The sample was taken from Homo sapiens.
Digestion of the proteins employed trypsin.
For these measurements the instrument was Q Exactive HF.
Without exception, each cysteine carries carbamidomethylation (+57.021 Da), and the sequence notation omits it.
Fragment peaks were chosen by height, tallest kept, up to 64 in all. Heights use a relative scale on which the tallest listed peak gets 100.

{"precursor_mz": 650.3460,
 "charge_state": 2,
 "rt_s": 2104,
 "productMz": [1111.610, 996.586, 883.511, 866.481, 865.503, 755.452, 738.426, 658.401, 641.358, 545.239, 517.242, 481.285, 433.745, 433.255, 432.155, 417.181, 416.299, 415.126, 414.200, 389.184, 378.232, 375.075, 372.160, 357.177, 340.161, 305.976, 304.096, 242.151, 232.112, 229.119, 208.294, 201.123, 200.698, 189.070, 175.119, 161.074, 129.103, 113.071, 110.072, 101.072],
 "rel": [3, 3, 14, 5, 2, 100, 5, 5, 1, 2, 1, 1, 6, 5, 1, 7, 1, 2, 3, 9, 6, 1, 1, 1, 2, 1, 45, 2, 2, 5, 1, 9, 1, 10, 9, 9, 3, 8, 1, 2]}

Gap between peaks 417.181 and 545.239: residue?
Gap 128.058: glutamine (Q), residue mass 128.059.

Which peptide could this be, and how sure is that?
GMDLQPGNALKR
Assignment confidence: 0.99

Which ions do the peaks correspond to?
- Q immonium, 101.072
- a2+, 161.074
- y1+, 175.119
- b2+, 189.070
- int DL-CO, 201.123
- int DL, 229.119
- int LQ, 242.151
- b3+, 304.096
- int PGNA, 340.161
- int DLQ, 357.177
- y7++, 378.232
- a4+, 389.184
- y3+, 416.299
- b4+, 417.181
- y8-NH3++, 433.745
- a5+, 517.242
- b5+, 545.239
- y6+, 658.401
- y7-NH3+, 738.426
- y7+, 755.452
- y8-NH3+, 866.481
- y8+, 883.511
- y9+, 996.586